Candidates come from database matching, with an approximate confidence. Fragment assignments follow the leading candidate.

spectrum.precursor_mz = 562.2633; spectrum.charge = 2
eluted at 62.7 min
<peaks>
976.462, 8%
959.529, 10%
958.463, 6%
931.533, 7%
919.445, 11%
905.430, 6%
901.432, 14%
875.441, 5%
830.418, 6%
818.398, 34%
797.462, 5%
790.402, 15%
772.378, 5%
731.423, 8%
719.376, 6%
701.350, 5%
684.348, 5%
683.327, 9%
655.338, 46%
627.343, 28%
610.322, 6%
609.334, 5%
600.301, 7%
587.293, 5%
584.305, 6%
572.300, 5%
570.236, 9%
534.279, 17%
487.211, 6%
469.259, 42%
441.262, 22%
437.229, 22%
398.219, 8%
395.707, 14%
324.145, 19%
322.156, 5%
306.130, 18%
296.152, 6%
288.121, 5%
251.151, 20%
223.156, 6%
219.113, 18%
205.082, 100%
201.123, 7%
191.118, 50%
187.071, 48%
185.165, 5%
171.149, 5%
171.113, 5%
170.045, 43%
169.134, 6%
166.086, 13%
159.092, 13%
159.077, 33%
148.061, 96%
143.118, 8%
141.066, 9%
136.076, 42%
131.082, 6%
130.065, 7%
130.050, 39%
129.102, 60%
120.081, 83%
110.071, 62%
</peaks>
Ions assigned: y1 at 148.06, y2 at 205.08, y3 at 306.13, b2 at 219.11, b4 at 469.26, b5 at 655.34, b6 at 818.40, b7 at 919.45, b8 at 976.46, y1-H2O at 130.05, y2-H2O at 187.07, y3-H2O at 288.12, b7-H2O at 901.43, b8-H2O at 958.46, a2 at 191.12, a4 at 441.26, a5 at 627.34, a6 at 790.40, int(TG-CO) at 131.08, int(TG-H2O) at 141.07, int(TG) at 159.08, int(LH-CO) at 223.16, int(LH) at 251.15, int(HW-CO) at 296.15, int(HW) at 324.15, int(FLH) at 398.22, int(LHW) at 437.23, int(HWY) at 487.21, imm H at 110.07, imm F at 120.08, imm Y at 136.08, imm W at 159.09
Proposed sequence: AFLHWYTGE
Est. probability: 99%
Could also be: none in contention
Formula: C55H70N12O14 | Calculated mass: 1122.5134 Da | Precursor error: -1.2 ppm | Cleavages seen: 6 of 8 | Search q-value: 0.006 | Observed mass: 1122.512 Da | Order not fixed by the main ion series: A1-F2, L3-H4

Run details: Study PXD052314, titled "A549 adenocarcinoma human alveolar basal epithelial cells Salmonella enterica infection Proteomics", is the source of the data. Organisms in this study: Escherichia coli and Homo sapiens. The sample: strain: A549; material: cells. The peptides under study were measured in the absence of a protease digestion step. Mass spectrometer: Orbitrap Exploris 480. Fragmentation method: HCD.